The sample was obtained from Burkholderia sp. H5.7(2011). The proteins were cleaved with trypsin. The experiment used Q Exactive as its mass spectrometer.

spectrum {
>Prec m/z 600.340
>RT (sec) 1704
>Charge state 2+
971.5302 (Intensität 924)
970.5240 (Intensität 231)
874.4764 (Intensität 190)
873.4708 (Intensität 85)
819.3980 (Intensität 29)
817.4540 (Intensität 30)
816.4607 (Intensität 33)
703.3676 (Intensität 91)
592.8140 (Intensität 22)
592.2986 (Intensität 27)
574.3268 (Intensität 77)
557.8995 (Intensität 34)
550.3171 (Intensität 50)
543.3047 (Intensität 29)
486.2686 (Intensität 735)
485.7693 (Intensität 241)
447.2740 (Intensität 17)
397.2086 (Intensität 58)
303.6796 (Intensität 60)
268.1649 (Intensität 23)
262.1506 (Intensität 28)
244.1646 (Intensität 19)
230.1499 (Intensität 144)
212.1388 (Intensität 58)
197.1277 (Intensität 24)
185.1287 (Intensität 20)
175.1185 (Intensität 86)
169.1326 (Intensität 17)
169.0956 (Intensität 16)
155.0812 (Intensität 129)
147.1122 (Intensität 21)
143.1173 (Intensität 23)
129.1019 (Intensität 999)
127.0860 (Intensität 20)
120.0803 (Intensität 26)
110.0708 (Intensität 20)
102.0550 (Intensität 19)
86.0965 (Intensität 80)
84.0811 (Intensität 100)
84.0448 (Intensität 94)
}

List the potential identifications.
TKPGLEQAISR (prob. 99%)

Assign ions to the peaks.
y1	175.1185
y2	262.1506
y5	574.3268
y6	703.3676
y7	816.4607
y8	873.4708
y9	970.5240
y9++	485.7693
b2	230.1499
b2-H2O	212.1388
internal PGL	268.1649
internal PGLE	397.2086
imm(E-H2O)	84.0448
imm(K-NH3)	84.0811
imm(L/I)	86.0965
imm(E)	102.0550